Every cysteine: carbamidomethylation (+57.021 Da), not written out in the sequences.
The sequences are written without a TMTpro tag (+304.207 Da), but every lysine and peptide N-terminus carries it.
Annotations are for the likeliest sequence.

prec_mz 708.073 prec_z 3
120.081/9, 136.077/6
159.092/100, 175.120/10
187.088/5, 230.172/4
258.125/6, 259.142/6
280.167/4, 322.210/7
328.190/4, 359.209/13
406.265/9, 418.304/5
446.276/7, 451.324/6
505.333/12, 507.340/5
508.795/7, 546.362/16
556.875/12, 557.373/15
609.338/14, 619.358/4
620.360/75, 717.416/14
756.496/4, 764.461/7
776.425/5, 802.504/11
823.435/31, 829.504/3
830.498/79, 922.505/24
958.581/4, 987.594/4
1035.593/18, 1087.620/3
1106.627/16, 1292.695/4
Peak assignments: 175.120 y1 +R, 446.276 y4 +GLT, 609.338 y5 +Y, 823.435 y7 +DV, 922.505 y8 +V, 1035.593 y9 +L, 1106.627 y10 +A, 1292.695 y11 +W, 406.265 b1 +T, 505.333 b2 +V, 620.360 b3 +D, 717.416 b4 +P, 830.498 b5 +L, 1087.620 b7 +WA, 259.142 y2-NH3, 802.504 a5, 258.125 int(WA), 328.190 int(LVD), 136.077 imm Y, 159.092 imm W
Possible sequences: {"TVDPLWALVDVYGLTR": 0.99}
Modified residues: only the fixed ones; Theoretical neutral mass: 2121.1795 Da; Explained intensity: 76%; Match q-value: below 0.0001; Residues the ladder does not order: D10-V11, G13-T15

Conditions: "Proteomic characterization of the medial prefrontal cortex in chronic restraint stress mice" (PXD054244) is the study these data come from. Taxonomy: Mus musculus. Protease for the digest: trypsin. Which instrument? Orbitrap Fusion Lumos.